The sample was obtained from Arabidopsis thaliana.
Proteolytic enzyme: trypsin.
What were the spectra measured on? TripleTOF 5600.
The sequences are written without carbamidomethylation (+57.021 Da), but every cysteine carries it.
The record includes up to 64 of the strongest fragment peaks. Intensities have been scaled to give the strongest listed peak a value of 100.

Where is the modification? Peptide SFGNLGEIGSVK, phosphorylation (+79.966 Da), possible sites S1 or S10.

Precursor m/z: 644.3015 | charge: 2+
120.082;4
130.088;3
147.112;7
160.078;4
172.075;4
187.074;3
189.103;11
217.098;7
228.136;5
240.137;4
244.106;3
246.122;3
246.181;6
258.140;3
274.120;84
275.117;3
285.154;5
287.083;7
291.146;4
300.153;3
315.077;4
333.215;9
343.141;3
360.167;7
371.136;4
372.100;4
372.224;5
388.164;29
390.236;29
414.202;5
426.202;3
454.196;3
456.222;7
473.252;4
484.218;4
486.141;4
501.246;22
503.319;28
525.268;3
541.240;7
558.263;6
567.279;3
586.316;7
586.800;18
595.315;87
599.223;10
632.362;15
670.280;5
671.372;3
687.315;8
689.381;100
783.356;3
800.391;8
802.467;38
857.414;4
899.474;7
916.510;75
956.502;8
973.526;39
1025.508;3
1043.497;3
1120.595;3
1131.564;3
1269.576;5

The fragment evidence, y7 at 689.381, y9 at 916.510 and y10 at 973.526, agrees with S1 but not with S10. S(ph)FGNLGEIGSVK, modified at S1.

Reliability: 99%
What each peak is:
* 120.082 = immonium F
* 130.088 = y1-NH3
* 147.112 = y1
* 217.098 = b2-H3PO4
* 228.136 = internal-NL
* 246.181 = y2
* 274.120 = b3-H3PO4
* 285.154 = internal-GNL
* 287.083 = a2
* 300.153 = internal-LGE
* 315.077 = b2
* 333.215 = y3
* 372.100 = b3
* 372.224 = y4-H2O
* 388.164 = b4-H3PO4
* 390.236 = y4
* 414.202 = internal-NLGE
* 486.141 = b4
* 501.246 = b5-H3PO4
* 503.319 = y5
* 558.263 = b6-H3PO4
* 595.315 = parent-H3PO4^2
* 599.223 = b5
* 632.362 = y6
* 671.372 = y7-H2O
* 687.315 = b7-H3PO4
* 689.381 = y7
* 800.391 = b8-H3PO4
* 802.467 = y8
* 857.414 = b9-H3PO4
* 899.474 = y9-NH3
* 916.510 = y9
* 956.502 = y10-NH3
* 973.526 = y10
* 1043.497 = b11-H3PO4
* 1120.595 = y11